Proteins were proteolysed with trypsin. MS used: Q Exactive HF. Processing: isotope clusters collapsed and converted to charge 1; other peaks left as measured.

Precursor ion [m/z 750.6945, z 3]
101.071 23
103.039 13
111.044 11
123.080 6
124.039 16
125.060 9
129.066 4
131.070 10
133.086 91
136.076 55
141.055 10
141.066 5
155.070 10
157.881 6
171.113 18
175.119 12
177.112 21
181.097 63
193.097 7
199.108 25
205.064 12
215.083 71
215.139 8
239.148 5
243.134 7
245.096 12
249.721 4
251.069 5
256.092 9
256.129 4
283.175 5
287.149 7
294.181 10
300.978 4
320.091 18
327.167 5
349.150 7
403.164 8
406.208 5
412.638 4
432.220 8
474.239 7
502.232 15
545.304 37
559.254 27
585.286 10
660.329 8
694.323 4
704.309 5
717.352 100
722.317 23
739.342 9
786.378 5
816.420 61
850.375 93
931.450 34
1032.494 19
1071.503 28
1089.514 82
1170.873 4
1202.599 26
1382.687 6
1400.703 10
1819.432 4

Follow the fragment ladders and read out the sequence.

Taking the precursor at m/z 750.6945 with its charge of 3+, we get a neutral mass of 2249.062 Da.

Beginning at water plus a proton (19.018), read the y ions from the C-terminus:
y1 175.119: +156.101 = R
y3 432.220: +257.101 = possibly A + W, or C(+57.02) + P, or E + Q (order not shown)
y4 545.304: +113.084 = L/I
y5 660.329: +115.025 = D
y6 717.352: +57.023 = G
y7 816.420: +99.068 = V
y8 931.450: +115.030 = D
y9 1032.494: +101.044 = T
y10 1089.514: +57.020 = G
y11 1202.599: +113.085 = L/I
y13 1400.703: +198.104 = possibly P + T (order not shown)
From the final y ion to the full peptide (MH+): 849.37 = an unread stretch

The b-ion series, read from the N-terminus, with a start of 1.007 (one proton):
b2 245.096: +244.089 = possibly D + E, or M(+15.99) + P (order not shown)
b4 403.164: +158.068 = possibly A + S, or G + T (order not shown)
b5 502.232: +99.068 = V
b6 559.254: +57.022 = G
b7 722.317: +163.063 = Y
b8 850.375: +128.058 = Q

That gives <244.089><158.068>VGYQ<198.104>LGTDVGDL<257.101>R; these steps do not settle the rest. Mass does not tell L from I, so L stands for either.

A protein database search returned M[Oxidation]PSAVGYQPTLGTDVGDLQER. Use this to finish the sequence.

M[Oxidation]P weighs 244.088, for the gap of 244.089.
SA weighs 158.069, for the gap of 158.068.
PT weighs 198.100, for the gap of 198.104.
QE weighs 257.101, for the gap of 257.101.
Total: 2249.063 Da calculated, 2249.062 Da from the precursor.

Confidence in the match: firm, 99%
Labelled peaks:
175.12: y1
432.22: y3
545.30: y4
660.33: y5
717.35: y6
816.42: y7
931.45: y8
1032.49: y9
1089.51: y10
1202.60: y11
1400.70: y13
245.10: b2
403.16: b4
502.23: b5
559.25: b6
722.32: b7
850.38: b8
1071.50: y10-H2O
1382.69: y13-H2O
181.10: b2-CH4SO
704.31: b7-H2O
786.38: b8-CH4SO
474.24: a5
694.32: a7
171.11: int AV
199.11: int PT
215.14: int TL
256.13: int PSA
327.17: int QPT
349.15: int GYQ
585.29: int PTLGTD
101.07: Q immonium
136.08: Y immonium